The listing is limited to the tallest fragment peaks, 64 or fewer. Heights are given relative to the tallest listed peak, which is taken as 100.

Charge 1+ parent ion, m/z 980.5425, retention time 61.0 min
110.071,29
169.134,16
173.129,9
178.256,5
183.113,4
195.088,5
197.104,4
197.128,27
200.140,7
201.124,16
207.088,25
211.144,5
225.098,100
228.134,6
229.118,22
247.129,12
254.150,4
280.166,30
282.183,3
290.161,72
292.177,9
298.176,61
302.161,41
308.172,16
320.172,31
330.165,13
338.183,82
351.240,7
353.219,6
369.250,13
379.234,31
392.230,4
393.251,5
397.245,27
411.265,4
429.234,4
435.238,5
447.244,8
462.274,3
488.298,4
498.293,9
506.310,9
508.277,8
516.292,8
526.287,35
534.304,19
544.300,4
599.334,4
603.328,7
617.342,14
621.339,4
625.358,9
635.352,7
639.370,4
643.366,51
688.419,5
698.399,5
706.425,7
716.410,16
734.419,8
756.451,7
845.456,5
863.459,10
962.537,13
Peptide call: HSIPVTVEV (99%)
Modifications: none; Elemental formula: C44H73N11O14; Monoisotopic mass: 979.5338 Da; Intensity explained: 59%; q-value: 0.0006; Organism: Homo sapiens; Measured neutral mass: 979.535 Da; Order not shown by the fragments: H1-S2
Identified fragments:
110.071,29 (imm. H)
169.134,16 (unknown)
173.129,9 (unknown)
178.256,5 (unknown)
183.113,4 (unknown)
195.088,5 (unknown)
197.104,4 (a2)
197.128,27 (unknown)
200.140,7 (unknown)
201.124,16 (unknown)
207.088,25 (unknown)
211.144,5 (unknown)
225.098,100 (b2)
228.134,6 (unknown)
229.118,22 (y2-H2O)
247.129,12 (y2)
254.150,4 (unknown)
280.166,30 (int. SIP-H2O)
282.183,3 (unknown)
290.161,72 (unknown)
292.177,9 (unknown)
298.176,61 (int. SIP)
302.161,41 (unknown)
308.172,16 (unknown)
320.172,31 (unknown)
330.165,13 (int. TVE)
338.183,82 (b3)
351.240,7 (unknown)
353.219,6 (unknown)
369.250,13 (unknown)
379.234,31 (unknown)
392.230,4 (unknown)
393.251,5 (unknown)
397.245,27 (int. SIPV)
411.265,4 (unknown)
429.234,4 (y4-H2O)
435.238,5 (b4)
447.244,8 (y4)
462.274,3 (unknown)
488.298,4 (unknown)
498.293,9 (unknown)
506.310,9 (a5)
508.277,8 (unknown)
516.292,8 (b5-H2O)
526.287,35 (int. PVTVE)
534.304,19 (b5)
544.300,4 (unknown)
599.334,4 (unknown)
603.328,7 (unknown)
617.342,14 (b6-H2O)
621.339,4 (unknown)
625.358,9 (y6-H2O)
635.352,7 (b6)
639.370,4 (unknown)
643.366,51 (y6)
688.419,5 (unknown)
698.399,5 (unknown)
706.425,7 (a7)
716.410,16 (b7-H2O)
734.419,8 (b7)
756.451,7 (y7)
845.456,5 (b8-H2O)
863.459,10 (b8)
962.537,13 (precursor-H2O)

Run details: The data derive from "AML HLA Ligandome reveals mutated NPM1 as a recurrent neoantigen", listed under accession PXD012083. Taxonomy: Homo sapiens. Sample details: clinical group: acute myeloid leukemia; extract: HLA-bound peptides (immunoprecipitation). Protease digestion: not performed. The peptide ions were fragmented by HCD.